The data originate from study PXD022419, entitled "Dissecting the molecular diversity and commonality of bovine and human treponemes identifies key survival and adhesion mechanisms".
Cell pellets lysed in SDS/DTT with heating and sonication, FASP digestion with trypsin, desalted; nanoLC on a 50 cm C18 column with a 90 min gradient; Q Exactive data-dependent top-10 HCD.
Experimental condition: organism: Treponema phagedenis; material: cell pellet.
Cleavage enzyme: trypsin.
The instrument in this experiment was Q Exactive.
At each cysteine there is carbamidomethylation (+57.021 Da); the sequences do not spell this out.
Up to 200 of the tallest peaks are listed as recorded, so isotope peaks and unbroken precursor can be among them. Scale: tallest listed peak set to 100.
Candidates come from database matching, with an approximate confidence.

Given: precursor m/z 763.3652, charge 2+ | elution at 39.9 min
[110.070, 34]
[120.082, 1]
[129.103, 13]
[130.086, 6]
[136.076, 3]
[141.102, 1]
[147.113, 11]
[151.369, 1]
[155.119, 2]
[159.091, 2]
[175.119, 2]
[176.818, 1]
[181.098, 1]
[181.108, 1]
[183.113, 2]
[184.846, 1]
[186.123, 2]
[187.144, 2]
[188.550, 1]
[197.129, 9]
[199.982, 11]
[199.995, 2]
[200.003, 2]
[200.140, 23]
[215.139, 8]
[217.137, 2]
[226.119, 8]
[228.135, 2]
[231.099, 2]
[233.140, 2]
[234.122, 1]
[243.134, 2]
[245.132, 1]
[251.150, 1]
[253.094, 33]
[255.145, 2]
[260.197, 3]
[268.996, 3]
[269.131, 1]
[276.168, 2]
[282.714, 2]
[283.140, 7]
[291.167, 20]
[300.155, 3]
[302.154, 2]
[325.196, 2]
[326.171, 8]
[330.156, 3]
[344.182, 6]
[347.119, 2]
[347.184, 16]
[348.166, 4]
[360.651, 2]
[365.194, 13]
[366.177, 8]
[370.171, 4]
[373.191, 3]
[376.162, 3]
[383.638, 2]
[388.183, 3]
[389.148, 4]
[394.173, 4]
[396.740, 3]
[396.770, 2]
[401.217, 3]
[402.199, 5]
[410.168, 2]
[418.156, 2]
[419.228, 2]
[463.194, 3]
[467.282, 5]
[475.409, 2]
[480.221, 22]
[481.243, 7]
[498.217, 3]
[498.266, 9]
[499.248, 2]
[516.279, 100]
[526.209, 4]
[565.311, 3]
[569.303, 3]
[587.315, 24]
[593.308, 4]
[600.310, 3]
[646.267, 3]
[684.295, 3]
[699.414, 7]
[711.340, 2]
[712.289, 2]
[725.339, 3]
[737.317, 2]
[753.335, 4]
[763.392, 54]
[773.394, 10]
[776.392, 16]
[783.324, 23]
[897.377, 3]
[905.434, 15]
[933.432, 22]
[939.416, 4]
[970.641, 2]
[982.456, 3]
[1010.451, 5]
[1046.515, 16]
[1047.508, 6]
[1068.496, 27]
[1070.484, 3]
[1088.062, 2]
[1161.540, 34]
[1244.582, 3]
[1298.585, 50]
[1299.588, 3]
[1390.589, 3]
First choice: NIHDLCWAPQGSK [99%]
Modifications: only the fixed ones
Molecular formula: C66H100N20O20S
Mass error: +1.0 ppm
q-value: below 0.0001
Measured neutral mass: 1524.716 Da
Annotation: 110.070 (immonium H) | 129.103 (y1-H2O+) | 130.086 (y1-NH3+) | 147.113 (y1+) | 159.091 (immonium W) | 200.140 (a2+) | 226.119 (int(PQ)) | 228.135 (b2+) | 251.150 (int(IH)) | 253.094 (int(HD)) | 283.140 (int(PQG)) | 291.167 (y3+) | 347.119 (int(CW)) | 347.184 (b3-H2O+) | 348.166 (b3-NH3+) | 365.194 (b3+) | 366.177 (int(IHD)) | 370.171 (int(PQGS)) | 389.148 (int(DLC)) | 401.217 (y4-H2O+) | 402.199 (y4-NH3+) | 418.156 (int(CWA)) | 419.228 (y4+) | 463.194 (b4-NH3+) | 480.221 (b4+) | 498.266 (y5-H2O+) | 499.248 (y5-NH3+) | 516.279 (y5+) | 526.209 (int(HDLC)) | 565.311 (a5+) | 569.303 (y6-H2O+) | 587.315 (y6+) | 593.308 (b5+) | 725.339 (a6+) | 753.335 (b6+) | 773.394 (y7+) | 933.432 (y8+) | 939.416 (b7+) | 982.456 (a8+) | 1010.451 (b8+) | 1046.515 (y9+) | 1161.540 (y10+) | 1298.585 (y11+) | 1299.588 (y11+ isotope)